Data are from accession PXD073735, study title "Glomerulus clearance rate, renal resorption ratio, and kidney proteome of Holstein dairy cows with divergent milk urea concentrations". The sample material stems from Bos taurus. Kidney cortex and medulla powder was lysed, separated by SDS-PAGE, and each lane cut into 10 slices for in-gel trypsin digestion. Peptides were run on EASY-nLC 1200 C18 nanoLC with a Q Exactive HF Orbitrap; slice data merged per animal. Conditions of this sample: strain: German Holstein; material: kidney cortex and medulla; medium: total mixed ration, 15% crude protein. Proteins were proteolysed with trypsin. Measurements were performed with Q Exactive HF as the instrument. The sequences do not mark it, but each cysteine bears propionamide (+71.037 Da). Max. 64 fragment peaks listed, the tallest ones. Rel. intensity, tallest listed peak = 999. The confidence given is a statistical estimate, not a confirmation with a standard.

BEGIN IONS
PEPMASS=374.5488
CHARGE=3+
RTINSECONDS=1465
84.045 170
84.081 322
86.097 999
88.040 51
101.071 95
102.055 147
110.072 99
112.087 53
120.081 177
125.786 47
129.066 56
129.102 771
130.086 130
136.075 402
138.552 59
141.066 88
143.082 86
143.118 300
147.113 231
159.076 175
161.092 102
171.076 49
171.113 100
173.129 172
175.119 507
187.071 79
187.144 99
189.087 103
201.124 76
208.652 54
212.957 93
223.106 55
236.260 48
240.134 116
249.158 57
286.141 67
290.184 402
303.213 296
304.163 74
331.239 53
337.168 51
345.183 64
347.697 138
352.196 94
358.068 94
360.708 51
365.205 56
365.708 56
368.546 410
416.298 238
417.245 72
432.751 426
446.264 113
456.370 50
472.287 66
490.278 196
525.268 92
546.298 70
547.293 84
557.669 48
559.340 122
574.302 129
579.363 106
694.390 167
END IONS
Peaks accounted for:
y1 +R 175.119
y2 +K 303.213
y3 +L 416.298
y3 2+ 208.652
y4 +Y 579.363
y4 2+ 290.184
y5 +D 694.390
y5 2+ 347.697
y7 2+ +GL 432.751
b2-H2O 240.134
b5-H2O 525.268
a1 102.055
precursor-H2O 3+ 368.546
internal GL-CO 143.118
internal GL 171.113
internal GLD 286.141
imm E-H2O 84.045
imm K-NH3 84.081
imm L/I 86.097
imm D 88.040
imm R-NH3 112.087
imm Y 136.075
Shortlist:
- EKGLDYLKR: 99%
Modified residues: none
Monoisotopic mass: 1120.6241 Da
Precursor error: +0.5 ppm
Intensity explained: 55%
Backbone bonds with an ion: 6 of 8
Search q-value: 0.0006
Protein match: Uridine phosphorylase (UPP2, A0AAF6DLQ4)
Protein positions: 276-284
Species: Bos taurus
Precursor neutral mass: 1120.625 Da
Order not shown by the fragments: E1-K2, G3-L4